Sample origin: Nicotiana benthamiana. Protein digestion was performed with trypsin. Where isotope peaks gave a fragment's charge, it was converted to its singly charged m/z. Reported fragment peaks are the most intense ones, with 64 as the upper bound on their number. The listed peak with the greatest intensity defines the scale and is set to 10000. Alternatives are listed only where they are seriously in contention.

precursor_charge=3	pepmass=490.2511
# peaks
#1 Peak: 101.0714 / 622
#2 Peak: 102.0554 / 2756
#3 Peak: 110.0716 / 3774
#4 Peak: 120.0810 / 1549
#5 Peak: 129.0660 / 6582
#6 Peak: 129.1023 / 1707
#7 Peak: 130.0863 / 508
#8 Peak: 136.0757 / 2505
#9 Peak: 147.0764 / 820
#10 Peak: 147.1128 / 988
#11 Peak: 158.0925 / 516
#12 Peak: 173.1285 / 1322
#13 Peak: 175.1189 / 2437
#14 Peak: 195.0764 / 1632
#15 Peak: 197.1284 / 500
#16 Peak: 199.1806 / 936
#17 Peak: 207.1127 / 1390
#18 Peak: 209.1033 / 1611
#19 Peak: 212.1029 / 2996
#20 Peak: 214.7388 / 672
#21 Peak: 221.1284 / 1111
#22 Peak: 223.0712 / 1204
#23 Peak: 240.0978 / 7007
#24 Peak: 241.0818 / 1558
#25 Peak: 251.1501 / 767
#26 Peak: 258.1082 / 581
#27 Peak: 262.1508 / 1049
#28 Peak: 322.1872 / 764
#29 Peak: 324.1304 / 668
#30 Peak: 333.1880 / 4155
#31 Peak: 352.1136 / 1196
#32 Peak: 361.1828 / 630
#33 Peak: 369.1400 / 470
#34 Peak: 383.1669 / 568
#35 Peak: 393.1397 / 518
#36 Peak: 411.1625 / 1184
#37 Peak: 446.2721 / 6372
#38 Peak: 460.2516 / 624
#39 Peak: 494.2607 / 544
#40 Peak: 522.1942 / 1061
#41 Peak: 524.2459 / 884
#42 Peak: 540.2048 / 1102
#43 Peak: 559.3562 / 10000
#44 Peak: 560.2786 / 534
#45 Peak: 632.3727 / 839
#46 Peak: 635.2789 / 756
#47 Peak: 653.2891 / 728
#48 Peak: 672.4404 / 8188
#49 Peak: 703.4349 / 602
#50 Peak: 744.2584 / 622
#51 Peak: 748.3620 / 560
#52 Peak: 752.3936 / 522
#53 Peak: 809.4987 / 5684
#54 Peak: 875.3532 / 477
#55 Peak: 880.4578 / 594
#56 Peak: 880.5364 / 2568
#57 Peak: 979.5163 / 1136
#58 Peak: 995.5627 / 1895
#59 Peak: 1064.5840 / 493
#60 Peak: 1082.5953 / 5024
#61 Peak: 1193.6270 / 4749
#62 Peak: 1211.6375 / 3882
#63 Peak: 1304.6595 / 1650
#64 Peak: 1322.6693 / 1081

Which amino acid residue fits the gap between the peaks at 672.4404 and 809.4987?
Gap 137.0583: histidine (H), residue mass 137.0589.

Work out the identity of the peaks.
* 175.1189 = y1
* 262.1508 = y2
* 333.1880 = y3
* 446.2721 = y4
* 559.3562 = y5
* 672.4404 = y6
* 809.4987 = y7
* 880.5364 = y8
* 995.5627 = y9
* 1082.5953 = y10
* 1211.6375 = y11
* 258.1082 = b2
* 158.0925 = y1-NH3
* 1064.5840 = y10-H2O
* 1193.6270 = y11-H2O
* 1322.6693 = y12-NH3
* 240.0978 = b2-H2O
* 241.0818 = b2-NH3
* 369.1400 = b3-H2O
* 102.0554 = a1
* 209.1033 = internal AH
* 251.1501 = internal HL
* 322.1872 = internal AHL
* 324.1304 = internal DAH
* 411.1625 = internal SDAH
* 101.0714 = immonium Q
* 110.0716 = immonium H

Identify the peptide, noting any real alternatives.
EQESDAHLLIASR (confident)

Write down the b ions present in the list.
b2.

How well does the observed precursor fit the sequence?
The calculated m/z equals 490.2512; accordingly, the error equals -0.2 ppm.

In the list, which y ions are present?
y1, y2, y3, y4, y5, y6, y7, y8, y9, y10 and y11.